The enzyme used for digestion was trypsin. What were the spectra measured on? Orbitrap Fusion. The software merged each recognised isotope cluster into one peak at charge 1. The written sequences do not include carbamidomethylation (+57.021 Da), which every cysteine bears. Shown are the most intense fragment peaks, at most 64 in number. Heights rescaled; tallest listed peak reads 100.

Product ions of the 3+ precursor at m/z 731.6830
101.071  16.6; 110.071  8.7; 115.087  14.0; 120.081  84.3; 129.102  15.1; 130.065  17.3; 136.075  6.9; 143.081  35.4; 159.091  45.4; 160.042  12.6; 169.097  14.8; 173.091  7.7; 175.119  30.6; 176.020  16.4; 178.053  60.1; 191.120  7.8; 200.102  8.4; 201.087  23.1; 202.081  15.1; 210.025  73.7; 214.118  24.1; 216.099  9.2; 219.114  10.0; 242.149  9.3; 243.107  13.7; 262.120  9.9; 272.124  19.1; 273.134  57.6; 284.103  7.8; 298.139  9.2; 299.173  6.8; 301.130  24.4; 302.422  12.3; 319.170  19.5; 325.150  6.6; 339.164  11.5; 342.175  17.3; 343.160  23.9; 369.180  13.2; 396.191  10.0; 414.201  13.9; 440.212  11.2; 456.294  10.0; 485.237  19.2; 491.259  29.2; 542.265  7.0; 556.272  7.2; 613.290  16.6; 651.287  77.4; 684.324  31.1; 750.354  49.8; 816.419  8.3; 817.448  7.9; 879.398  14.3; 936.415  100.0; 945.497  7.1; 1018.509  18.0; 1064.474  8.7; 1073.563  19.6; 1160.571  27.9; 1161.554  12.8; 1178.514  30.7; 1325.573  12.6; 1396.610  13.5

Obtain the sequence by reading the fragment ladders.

With a charge of 3+, the precursor at m/z 731.6830 amounts to 2192.027 Da as a neutral molecule.

y ions, from the C-terminus, starting at water plus a proton (19.018):
y1 175.119: +156.101 = R
y3 319.170: +144.051 = maybe G + S; order not shown
y5 491.259: +172.089 = maybe A + T; order not shown
y6 651.287: +160.028 = C(+57.02)
y7 750.354: +99.067 = V
y8 879.398: +129.044 = E
y9 936.415: +57.017 = G
y10 1064.474: +128.059 = Q
y11 1178.514: +114.040 = N
y12 1325.573: +147.059 = F
y13 1396.610: +71.037 = A
Last y ion to MH+: 796.42 = residues not identified by this step

From the N-terminus, the b series, with one proton (1.007) as its origin:
b2 143.081: +142.074 = maybe A + A
b3 214.118: +71.037 = A
b4 343.160: +129.042 = E
b5 414.201: +71.041 = A
b6 485.237: +71.036 = A
b7 556.272: +71.035 = A
b8 613.290: +57.018 = G
b9 684.324: +71.034 = A

The complement of y 1396.610 lies 113.11 from b 684.324: L/I

Putting the steps together: [142.074]AEAAAGALAFNQGEVC[172.089][144.051]R. This is not a full sequence. Mass does not tell L from I, so L stands for either.

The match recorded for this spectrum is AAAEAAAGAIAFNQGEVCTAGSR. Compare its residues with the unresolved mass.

142.074 = AA (calculated 142.074)
172.089 = TA (calculated 172.085)
144.051 = GS (calculated 144.053)
Calculated mass 2192.028 Da; observed 2192.027 Da.

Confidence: 99%
Peak annotations: 101.07 imm. Q | 115.09 a2 | 120.08 imm. F | 143.08 b2 | 173.09 int(TA) | 175.12 y1 | 200.10 int(AAG) | 201.09 int(AE) | 214.12 b3 | 216.10 int(AGS) | 219.11 int(AF) | 242.15 int(GAI) | 243.11 int(NQ) | 262.12 int(FN) | 272.12 int(AAE) | 319.17 y3 | 325.15 b4-H2O | 343.16 b4 | 396.19 b5-H2O | 414.20 b5 | 485.24 b6 | 491.26 y5 | 556.27 b7 | 613.29 b8 | 651.29 y6 | 684.32 b9 | 750.35 y7 | 879.40 y8 | 936.42 y9 | 1064.47 y10 | 1178.51 y11 | 1325.57 y12 | 1396.61 y13